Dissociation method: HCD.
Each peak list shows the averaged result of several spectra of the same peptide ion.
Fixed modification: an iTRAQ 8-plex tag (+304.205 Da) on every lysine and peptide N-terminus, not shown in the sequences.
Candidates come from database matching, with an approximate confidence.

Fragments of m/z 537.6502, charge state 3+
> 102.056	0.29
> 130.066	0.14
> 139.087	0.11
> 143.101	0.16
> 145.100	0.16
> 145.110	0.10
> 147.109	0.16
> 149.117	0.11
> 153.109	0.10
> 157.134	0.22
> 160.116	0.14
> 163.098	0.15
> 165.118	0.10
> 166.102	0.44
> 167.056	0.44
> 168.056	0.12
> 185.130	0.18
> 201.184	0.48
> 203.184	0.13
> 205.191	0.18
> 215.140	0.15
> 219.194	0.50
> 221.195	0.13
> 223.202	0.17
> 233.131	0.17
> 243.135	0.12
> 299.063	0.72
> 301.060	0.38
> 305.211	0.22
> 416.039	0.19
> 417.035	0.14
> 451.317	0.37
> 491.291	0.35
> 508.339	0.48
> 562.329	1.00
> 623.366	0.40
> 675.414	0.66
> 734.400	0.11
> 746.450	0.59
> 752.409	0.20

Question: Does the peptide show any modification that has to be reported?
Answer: No, none.

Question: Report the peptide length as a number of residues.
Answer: Peptide length = 9 residues.

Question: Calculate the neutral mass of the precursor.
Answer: 1609.929 Da, the result of (m/z minus 1.00728) times 3.

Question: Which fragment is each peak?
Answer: 451.317 y1 | 508.339 y2 | 623.366 y3 | 752.409 y4 | 491.291 b1 | 562.329 b2 | 675.414 b3 | 746.450 b4 | 734.400 y4-H2O | 102.056 imm E | 305.211 whole tag

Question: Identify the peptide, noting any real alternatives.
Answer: WALALEDGK - 0.99

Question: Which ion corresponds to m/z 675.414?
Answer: The ion b3 gives the peak at m/z 675.414; it corresponds to the first 3 residues (WAL), charge 1+.